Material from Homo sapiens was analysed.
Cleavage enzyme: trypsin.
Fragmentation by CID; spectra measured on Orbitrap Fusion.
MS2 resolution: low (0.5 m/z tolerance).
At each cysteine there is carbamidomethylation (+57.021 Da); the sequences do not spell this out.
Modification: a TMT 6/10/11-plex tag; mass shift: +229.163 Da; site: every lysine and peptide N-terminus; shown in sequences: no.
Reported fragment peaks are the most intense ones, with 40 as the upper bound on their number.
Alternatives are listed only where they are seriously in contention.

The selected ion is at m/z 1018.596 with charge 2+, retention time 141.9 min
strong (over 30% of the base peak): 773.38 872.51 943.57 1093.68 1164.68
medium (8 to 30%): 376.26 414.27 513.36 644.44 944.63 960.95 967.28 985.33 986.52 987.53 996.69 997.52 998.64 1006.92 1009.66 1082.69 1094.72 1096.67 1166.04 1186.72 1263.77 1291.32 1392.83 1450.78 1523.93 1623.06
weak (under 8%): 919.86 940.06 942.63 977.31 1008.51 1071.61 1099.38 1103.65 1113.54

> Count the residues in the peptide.
It has 15 residues.

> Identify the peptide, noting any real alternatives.
* LAVMEVAPSFSSVLK (99%)

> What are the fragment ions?
y1+ at 376.26, b2+ at 414.27, b3+ at 513.36, b4+ at 644.44, b5+ at 773.38, b6+ at 872.51, b7+ at 943.57, b7+ M+1 at 944.63, y7+ at 996.69, precursor-H2O++ at 1009.66, y8+ at 1093.68, y8+ M+1 at 1094.72, y9+ at 1164.68, y10+ at 1263.77, y11+ at 1392.83, y12+ at 1523.93, y13+ at 1623.06

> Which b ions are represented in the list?
b2, b3, b4, b5, b6 and b7.

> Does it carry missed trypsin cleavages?
Missed cleavages: none.

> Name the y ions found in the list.
y1, y7, y8, y9, y10, y11, y12 and y13.

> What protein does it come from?
Myosin light chain kinase, smooth muscle (MYLK, Q15746), residues 507 to 521.